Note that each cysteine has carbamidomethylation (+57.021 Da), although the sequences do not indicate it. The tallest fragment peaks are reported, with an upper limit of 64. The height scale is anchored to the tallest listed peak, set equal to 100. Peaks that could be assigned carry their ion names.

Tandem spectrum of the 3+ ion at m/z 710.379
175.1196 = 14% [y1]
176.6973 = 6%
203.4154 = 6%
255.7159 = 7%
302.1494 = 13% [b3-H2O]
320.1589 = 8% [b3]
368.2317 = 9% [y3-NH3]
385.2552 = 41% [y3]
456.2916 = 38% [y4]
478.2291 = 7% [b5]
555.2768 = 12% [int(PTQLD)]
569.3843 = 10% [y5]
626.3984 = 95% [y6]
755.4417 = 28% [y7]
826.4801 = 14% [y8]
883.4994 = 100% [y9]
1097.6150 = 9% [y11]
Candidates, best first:
#1 ATFASPTQLDTLGAEGLAPLR (very high, 99%)
Formula: C94H153N25O31 | Theoretical neutral mass: 2128.1164 Da | Share of listed intensity explained: 95% | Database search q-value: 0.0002 | Measured neutral mass: 2128.115 Da | Order not shown by the fragments: A1-F3, A4-S5, P6-D10, T11-L12, P19-L20

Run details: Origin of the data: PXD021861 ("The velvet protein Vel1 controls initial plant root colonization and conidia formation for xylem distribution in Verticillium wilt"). Material from Verticillium dahliae JR2 was analysed. Experimental condition: strain: JR2; material: mycelium; medium: potato dextrose medium; time: 72 h growth; extract: GFP-Trap affinity pull-down. The digesting enzyme was trypsin. MS instrument: Q Exactive HF. The peak lists were processed by MaxQuant, which moves fragments of known charge to their 1+ m/z.